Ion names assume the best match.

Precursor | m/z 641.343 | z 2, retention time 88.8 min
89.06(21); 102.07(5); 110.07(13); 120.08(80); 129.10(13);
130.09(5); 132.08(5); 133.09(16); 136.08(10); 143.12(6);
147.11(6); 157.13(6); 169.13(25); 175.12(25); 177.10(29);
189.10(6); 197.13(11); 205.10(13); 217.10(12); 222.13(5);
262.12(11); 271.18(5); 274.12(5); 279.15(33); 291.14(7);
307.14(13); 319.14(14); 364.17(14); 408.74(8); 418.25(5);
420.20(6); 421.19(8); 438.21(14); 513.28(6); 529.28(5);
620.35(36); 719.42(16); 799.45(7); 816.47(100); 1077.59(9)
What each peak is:
120.08 → immonium F
169.13 → internal PV-28
175.12 → y1
177.10 → a2
197.13 → internal PV
205.10 → b2
262.12 → b3
271.18 → y2-17
291.14 → a4
319.14 → b4
408.74 → y8(2+)
418.25 → y3-17
529.28 → internal PVGGAF
620.35 → y6
719.42 → y7
799.45 → y8-17
816.47 → y8
1077.59 → y11
Candidate: GFGGFPVGGAFLR [0.99]
Mods: none | Chemical formula: C62H88N16O14 | Share of listed intensity explained: 64% | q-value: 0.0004 | Protein match: Probable malate:quinone oxidoreductase (mqo, A0QVL2) | Protein positions: 265-277

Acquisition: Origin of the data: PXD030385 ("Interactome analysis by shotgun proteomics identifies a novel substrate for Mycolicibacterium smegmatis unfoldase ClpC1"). Biological source: Mycolicibacterium smegmatis MC2 155. Conditions of this sample: strain: MC2155; treatment: anti-FLAG co-immunoprecipitation. Digestion enzyme: trypsin. The data come from Q Exactive.